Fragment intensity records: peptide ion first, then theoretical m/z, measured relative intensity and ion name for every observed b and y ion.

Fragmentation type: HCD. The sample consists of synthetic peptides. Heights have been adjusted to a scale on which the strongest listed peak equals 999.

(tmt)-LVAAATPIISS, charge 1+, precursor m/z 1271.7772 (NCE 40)
193.082	10	y2
343.254	959	b1
442.323	799	b2
513.360	999	b3
584.397	809	b4
655.434	330	b5
756.482	70	b6

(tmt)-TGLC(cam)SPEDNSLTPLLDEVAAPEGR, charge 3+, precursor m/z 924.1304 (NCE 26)
175.119	30	y1
232.140	90	y2
331.218	10	b1
458.236	829	y4
501.323	70	b3
529.273	480	y5
600.310	370	y6
633.838	460	y12++
661.354	170	b4
684.362	130	y13++
699.378	170	y7
748.386	340	b5
828.421	110	y8
943.448	310	y9
963.476	30	y18++
974.481	120	b7
1056.532	200	y10
1089.508	120	b8
1169.616	60	y11
1203.551	90	b9
1266.669	999	y12
1290.583	140	b10
1367.717	260	y13
1403.667	210	b11
1480.801	40	y14
1504.715	579	b12

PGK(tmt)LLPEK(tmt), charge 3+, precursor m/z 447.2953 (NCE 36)
155.081	140	b2
256.673	759	b3++
301.689	110	y3++
313.215	210	b4++
369.757	10	b5++
376.276	400	y1
505.318	180	y2
512.339	330	b3
602.371	999	y3
621.913	20	y7++
625.423	80	b4
715.455	40	y4
738.508	30	b5

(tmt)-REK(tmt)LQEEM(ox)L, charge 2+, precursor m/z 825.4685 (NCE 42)
132.102	70	y1
279.137	40	y2
386.271	310	b1
493.332	160	b4++
515.314	220	b2
557.361	509	b5++
621.882	939	b6++
686.403	999	b7++
1242.757	50	b6

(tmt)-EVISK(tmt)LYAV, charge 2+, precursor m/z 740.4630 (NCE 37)
118.086	10	y1
189.123	20	y2
352.187	10	y3
359.213	799	b1
458.281	579	b2
508.331	709	b5++
564.873	929	b6++
571.365	400	b3
646.405	999	b7++
658.397	170	b4
681.924	569	b8++
822.529	90	y5
909.561	230	y6
1015.655	20	b5
1022.645	160	y7
1121.713	130	y8

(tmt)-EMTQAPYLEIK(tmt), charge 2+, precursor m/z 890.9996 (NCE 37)
359.213	629	b1
376.276	999	y1
489.360	480	y2
490.253	380	b2
591.301	390	b3
618.402	300	y3
719.360	849	b4
731.486	170	y4
790.397	699	b5
887.449	70	b6
894.550	80	y5
991.603	599	y6
1050.513	180	b7
1062.640	160	y7
1163.597	90	b8
1291.746	60	y9
1292.639	130	b9
1405.724	40	b10

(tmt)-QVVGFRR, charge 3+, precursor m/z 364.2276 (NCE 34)
120.081	120	F immonium
175.119	739	y1
239.648	40	y3++
268.159	70	y4++
317.693	90	y5++
331.220	20	y2
367.227	180	y6++
457.297	999	b2
458.782	110	b6++
478.288	70	y3
535.310	230	y4
556.366	80	b3
613.387	110	b4
634.378	80	y5
733.447	70	y6
760.456	40	b5